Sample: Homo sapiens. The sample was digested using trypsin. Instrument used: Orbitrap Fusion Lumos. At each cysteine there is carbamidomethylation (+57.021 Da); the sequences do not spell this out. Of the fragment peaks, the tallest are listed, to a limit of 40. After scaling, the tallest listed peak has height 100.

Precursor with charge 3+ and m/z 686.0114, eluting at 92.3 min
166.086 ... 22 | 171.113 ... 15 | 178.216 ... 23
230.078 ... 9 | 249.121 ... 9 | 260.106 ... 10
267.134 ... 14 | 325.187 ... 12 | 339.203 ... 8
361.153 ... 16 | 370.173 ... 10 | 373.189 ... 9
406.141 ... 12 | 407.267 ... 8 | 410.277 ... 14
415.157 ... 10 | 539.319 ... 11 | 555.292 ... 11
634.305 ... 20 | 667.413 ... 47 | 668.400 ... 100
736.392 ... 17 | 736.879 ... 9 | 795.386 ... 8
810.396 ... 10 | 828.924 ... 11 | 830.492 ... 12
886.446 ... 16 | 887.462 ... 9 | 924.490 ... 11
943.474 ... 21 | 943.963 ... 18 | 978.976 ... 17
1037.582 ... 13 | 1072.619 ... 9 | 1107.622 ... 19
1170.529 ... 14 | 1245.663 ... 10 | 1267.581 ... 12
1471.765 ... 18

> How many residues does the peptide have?
Residues: 19.

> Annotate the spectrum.
166.086 is y1+, 171.113 is b2+, 249.121 is y2-H2O+, 267.134 is y2+, 415.157 is int(ANDN), 736.392 is y13++, 795.386 is b15++, 828.924 is y15++, 886.446 is y16++, 924.490 is y8+, 943.474 is y17++, 978.976 is y18++, 1037.582 is y9+, 1245.663 is y11+, 1471.765 is y13+

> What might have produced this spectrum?
VANDNAPEHALRPGFLSTF
Confidence: high
Competing matches: n/a

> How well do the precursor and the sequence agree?
Computed m/z 686.0131, giving -2.4 ppm error.

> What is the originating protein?
Ragulator complex protein LAMTOR3 (LAMTOR3, Q9UHA4), residues 35 to 53.

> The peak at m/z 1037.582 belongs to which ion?
The signal at m/z 1037.582 is annotated y9+: the last 9 residues (LRPGFLSTF), charge 1+.